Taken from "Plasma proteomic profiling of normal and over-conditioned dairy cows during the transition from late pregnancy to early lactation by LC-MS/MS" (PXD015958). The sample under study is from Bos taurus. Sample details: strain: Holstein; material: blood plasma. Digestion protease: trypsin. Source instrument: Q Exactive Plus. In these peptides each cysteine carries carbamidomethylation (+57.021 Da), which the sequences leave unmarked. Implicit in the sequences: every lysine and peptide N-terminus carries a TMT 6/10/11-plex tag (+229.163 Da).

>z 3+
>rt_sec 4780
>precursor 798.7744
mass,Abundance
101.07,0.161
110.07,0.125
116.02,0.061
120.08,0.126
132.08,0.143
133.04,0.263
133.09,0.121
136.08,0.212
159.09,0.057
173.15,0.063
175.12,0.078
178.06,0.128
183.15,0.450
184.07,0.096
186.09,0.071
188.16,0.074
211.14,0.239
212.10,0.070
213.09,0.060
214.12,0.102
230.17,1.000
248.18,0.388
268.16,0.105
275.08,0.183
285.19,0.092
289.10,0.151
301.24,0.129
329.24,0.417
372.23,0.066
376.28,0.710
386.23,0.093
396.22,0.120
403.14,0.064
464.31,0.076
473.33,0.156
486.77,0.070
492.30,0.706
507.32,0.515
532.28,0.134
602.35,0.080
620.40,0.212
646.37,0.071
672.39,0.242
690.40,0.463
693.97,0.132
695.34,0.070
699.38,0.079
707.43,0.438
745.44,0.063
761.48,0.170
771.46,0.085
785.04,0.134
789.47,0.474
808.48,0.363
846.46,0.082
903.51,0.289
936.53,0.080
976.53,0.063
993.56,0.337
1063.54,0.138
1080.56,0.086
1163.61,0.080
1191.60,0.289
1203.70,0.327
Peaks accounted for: cleaved tag 230.17, y(1) 376.28, b(2) 492.30, y(2) 507.32, b(5) 789.47, b(4) 690.40, internal PL-CO 183.15, y(4) 707.43, b(1) 329.24, y(5) 808.48, y(7) 993.56, y(9) 1203.70, b(8) 1191.60, b(6) 903.51, imm C(cam) 133.04, b(4)-H2O 672.39, internal PL 211.14, imm Y 136.08, y(3) 620.40, internal NC 275.08, a(5) 761.48, imm Q 101.07, internal CQ 289.10, b(7) 1063.54, a(1) 301.24, internal QPLG 396.22, internal PLG 268.16, internal VN 214.12, b(5)-H2O 771.46, y(9)++ 602.35, y(6) 936.53, a(8) 1163.61, a(2) 464.31, internal GQ 186.09, internal NCQ 403.14, y(7)-NH3 976.53
Putative IDs:
1. VYPTVNCQPLGQTSLMK	0.90
PTMs: only the fixed ones
Molecular formula: C100[13C]8H178N24[15N]2O30S2
Monoisotopic mass: 2393.2853 Da
Precursor error: +6.7 ppm
Share of listed intensity explained: 77%
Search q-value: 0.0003
Precursor neutral mass: 2393.301 Da
Order taken from the database: P3-T4, P9-L10